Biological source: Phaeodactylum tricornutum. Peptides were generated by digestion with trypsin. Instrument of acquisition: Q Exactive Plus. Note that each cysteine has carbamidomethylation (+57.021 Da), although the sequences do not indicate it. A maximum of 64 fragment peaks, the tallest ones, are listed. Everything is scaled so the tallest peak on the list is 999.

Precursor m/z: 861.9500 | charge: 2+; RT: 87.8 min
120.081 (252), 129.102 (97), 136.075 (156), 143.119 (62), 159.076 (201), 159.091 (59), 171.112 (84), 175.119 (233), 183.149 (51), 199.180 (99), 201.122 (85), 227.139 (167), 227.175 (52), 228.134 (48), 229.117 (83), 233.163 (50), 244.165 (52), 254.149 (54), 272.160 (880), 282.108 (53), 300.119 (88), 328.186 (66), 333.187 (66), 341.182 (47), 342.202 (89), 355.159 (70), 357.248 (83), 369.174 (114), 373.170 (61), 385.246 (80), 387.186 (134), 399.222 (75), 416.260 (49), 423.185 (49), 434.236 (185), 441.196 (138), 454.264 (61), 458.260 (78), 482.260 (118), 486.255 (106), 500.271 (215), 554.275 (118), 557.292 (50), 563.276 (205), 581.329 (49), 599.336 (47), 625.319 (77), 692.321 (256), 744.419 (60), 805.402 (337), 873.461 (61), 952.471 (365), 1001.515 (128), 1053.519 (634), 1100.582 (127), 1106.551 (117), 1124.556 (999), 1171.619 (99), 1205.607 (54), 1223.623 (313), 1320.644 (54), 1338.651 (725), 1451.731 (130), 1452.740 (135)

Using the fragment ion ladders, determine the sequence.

Precursor neutral mass is 1721.885 Da (m/z 861.9500, charge state 2+).

Take water plus a proton (19.018) as the start and read the y series from the C-terminus:
y1 175.119: +156.101 = R
y3 333.187: +158.068 = a gap consistent with A + S, or G + T
y4 434.236: +101.049 = T
y5 563.276: +129.040 = E
y6 692.321: +129.045 = E
y7 805.402: +113.081 = L/I
y8 952.471: +147.069 = F
y9 1053.519: +101.048 = T
y10 1124.556: +71.037 = A
y11 1223.623: +99.067 = V
y12 1338.651: +115.028 = D
y13 1451.731: +113.080 = L/I
From the last y ion up to MH+: 271.16 = a gap, left open

b ladder as read from the N-terminus, with a proton (1.007) as the base:
b2 159.076: +158.069 = a gap consistent with A + S, or G + T
b3 272.160: +113.084 = L/I
b4 385.246: +113.086 = L/I
b5 500.271: +115.025 = D
b6 599.336: +99.065 = V

Sequence with mass gaps: [158.069 Da]LLDVATFLEET[158.068 Da]R. Leu and Ile weigh the same, so both are written L.

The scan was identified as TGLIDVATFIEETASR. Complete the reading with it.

158.069 Da is TG, whose residues add up to 158.069.
158.068 Da is AS, whose residues add up to 158.069.
The peptide's calculated mass is 1721.884 Da.

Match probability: 99%
What each peak is: 120.081 = Imm-F, 143.119 = internal GL-CO, 159.076 = b2, 171.112 = internal GL, 175.119 = y1, 199.180 = internal LI-CO, 201.122 = internal ID-CO, 227.175 = internal LI, 229.117 = internal ID, 244.165 = a3, 254.149 = b3-H2O, 272.160 = b3, 328.186 = internal IDV, 333.187 = y3, 342.202 = internal LID, 357.248 = a4, 385.246 = b4, 387.186 = internal DVAT, 399.222 = internal GLID, 434.236 = y4, 482.260 = b5-H2O, 500.271 = b5, 563.276 = y5, 581.329 = b6-H2O, 599.336 = b6, 692.321 = y6, 805.402 = y7, 952.471 = y8, 1053.519 = y9, 1106.551 = y10-H2O, 1124.556 = y10, 1205.607 = y11-H2O, 1223.623 = y11, 1320.644 = y12-H2O, 1338.651 = y12, 1451.731 = y13, 1452.740 = y13+i